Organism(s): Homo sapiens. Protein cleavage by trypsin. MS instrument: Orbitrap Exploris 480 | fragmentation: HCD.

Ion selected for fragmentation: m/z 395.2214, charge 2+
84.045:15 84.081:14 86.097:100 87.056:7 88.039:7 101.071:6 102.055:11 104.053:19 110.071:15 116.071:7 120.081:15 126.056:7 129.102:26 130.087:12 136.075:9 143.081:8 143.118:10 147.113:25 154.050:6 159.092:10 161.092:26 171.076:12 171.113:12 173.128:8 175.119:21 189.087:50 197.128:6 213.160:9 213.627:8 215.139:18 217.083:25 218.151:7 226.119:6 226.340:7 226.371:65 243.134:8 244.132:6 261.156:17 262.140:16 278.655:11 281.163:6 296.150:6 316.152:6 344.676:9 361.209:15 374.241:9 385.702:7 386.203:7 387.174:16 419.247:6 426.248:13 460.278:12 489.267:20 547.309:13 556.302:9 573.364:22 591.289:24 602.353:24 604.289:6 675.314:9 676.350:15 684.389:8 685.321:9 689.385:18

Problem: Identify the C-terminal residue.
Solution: K, that is, lysine.

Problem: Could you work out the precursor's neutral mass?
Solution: 788.428 Da; that is (m/z − 1.00728) times 2.

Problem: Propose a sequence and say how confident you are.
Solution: SELVVDK (0.99)

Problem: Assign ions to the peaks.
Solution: y1 147.11; y2 262.14; y3 361.21; y4 460.28; y5 573.36; b2 217.08; y1-H2O 129.10; y1-NH3 130.09; y2-H2O 244.13; y6-H2O 684.39; a2 189.09; imm(E-H2O) 84.05; imm(K-NH3) 84.08; imm(L/I) 86.10; imm(D) 88.04; imm(E) 102.06

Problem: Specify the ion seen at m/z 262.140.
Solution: That's y2 at m/z 262.140, in other words the last 2 residues (DK), charge 1+.

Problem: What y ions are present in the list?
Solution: y1, y2, y3, y4 and y5.